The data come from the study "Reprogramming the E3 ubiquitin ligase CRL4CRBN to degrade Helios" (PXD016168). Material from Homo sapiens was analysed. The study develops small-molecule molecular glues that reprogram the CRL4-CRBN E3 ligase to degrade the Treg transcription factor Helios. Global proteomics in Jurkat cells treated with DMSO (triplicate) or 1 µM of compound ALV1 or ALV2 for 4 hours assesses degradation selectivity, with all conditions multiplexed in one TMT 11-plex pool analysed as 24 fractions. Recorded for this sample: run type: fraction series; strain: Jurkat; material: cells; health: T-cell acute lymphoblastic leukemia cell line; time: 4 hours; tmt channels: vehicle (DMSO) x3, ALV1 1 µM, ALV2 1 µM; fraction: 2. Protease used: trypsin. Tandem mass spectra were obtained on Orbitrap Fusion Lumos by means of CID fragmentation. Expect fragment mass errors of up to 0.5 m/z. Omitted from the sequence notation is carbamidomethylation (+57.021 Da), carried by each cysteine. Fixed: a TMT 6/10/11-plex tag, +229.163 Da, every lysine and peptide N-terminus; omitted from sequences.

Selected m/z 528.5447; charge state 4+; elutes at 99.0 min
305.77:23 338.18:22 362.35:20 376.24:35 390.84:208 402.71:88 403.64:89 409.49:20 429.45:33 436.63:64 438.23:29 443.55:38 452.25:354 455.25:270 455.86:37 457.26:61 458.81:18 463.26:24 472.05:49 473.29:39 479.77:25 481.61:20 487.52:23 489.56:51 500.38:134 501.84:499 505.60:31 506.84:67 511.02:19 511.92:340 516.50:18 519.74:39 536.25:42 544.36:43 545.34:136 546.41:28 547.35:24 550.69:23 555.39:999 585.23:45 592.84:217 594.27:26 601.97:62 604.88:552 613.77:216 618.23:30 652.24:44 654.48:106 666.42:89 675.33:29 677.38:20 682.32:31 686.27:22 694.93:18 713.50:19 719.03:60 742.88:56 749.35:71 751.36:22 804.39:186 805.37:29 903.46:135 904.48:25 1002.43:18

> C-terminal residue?
That is lysine (K).

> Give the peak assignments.
y8^2 (555.39) | y9^2 (604.88) | b7^2 (501.84) | b6^2 (452.25) | y7^2 (511.92) | y2-H2O or y6^2 (455.25) | b9-H2O^2 (592.84) | y5^2 (390.84) | b5 (804.39) | b8^2 (545.34) | b6 (903.46) | y10^2 (654.48) | b10^2 (666.42) | y9^3 (403.64) | b5^2 (402.71) | y11^2 (719.03) | b3 (544.36) | y1 (376.24) | b5+i (805.37) | b4 (675.33) | b6+i (904.48) | b7 (1002.43)

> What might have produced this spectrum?
EQGMEVVSIEGIHPK
Conf.: secure, 99%

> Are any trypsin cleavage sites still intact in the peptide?
None were missed.

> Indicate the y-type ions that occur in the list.
y1, y5, y7, y8, y9, y10 and y11.

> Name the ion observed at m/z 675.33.
The ion b4 accounts for m/z 675.33: the first 4 residues (EQGM), charge 1+.

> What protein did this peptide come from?
Kelch-like ECH-associated protein 1 (KEAP1, Q14145), residues 117 to 131.